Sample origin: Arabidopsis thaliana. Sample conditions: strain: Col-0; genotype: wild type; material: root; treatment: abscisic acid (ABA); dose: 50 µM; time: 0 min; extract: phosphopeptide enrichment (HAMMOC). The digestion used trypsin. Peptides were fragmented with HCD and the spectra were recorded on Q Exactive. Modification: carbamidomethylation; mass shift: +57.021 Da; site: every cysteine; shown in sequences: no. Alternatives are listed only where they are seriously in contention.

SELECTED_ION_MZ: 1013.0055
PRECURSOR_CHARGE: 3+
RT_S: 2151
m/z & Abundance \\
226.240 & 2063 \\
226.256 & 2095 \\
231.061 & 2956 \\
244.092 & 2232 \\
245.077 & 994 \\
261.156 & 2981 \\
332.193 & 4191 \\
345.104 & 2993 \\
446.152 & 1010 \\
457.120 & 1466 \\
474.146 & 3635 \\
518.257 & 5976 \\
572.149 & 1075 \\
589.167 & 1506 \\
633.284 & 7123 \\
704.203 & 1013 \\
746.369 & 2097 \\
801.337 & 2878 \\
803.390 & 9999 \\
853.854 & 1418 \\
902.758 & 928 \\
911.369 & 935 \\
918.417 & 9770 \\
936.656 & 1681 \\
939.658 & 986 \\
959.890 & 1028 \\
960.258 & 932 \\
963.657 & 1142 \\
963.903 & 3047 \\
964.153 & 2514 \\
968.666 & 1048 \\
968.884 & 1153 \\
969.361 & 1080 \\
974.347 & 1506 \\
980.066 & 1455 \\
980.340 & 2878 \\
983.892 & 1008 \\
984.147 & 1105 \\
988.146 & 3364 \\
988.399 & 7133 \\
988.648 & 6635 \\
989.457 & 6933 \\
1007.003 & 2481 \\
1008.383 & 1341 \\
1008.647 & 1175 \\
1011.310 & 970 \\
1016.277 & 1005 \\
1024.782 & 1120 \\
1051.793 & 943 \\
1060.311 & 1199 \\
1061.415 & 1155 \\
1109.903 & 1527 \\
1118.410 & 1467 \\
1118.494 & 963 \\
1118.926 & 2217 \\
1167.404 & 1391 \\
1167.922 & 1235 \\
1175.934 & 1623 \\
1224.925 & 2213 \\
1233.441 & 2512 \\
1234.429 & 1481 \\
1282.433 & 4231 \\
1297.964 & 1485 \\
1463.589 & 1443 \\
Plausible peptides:
- DDNEDDDS(ph)DDDDKDDDEADGLDGEAGGK	99%
Calculated mass: 3035.9909 Da
Intensity explained: 65%
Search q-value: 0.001
Protein match: Nascent polypeptide-associated complex subunit alpha-like protein 1 (At3g12390, Q9LHG9)
Location: 29-56
Taxon: Arabidopsis thaliana
Peptide ends: one end was not made by the enzyme
Stretches of unproven order: S8-D9, D12-K13, G23-E24, G26-K28
Peak annotations: y9 = 803.390 | y10 = 918.417 | y7 = 633.284 | y11 = 989.457 | y6 = 518.257 | y24++ = 1282.433 | y4 = 332.193 | b4 = 474.146 | b3 = 345.104 | y3 = 261.156 | b2 = 231.061 | prec-H3PO4+++ = 980.340 | y24-H3PO4++ = 1233.441 | prec-H2O+++ = 1007.003 | int(NE) = 244.092 | y23++ = 1224.925 | y8 = 746.369 | y23-H3PO4++ = 1175.934 | y21++ = 1109.903 | y25-H3PO4++ = 1297.964 | y22-H3PO4++ = 1118.410 | b4-NH3 = 457.120 | y15 = 1463.589 | y17++ = 853.854 | y22++ = 1167.404 | y19++ = 968.884 | b17++ = 1024.782 | b5-NH3 = 572.149 | b6 = 704.203 | a4 = 446.152 | b17-NH3++ = 1016.277 | int(ED) = 245.077 | b18-H3PO4++ = 1011.310 | y12 = 1118.494 | b18-NH3++ = 1051.793 | y18++ = 911.369 | b16++ = 960.258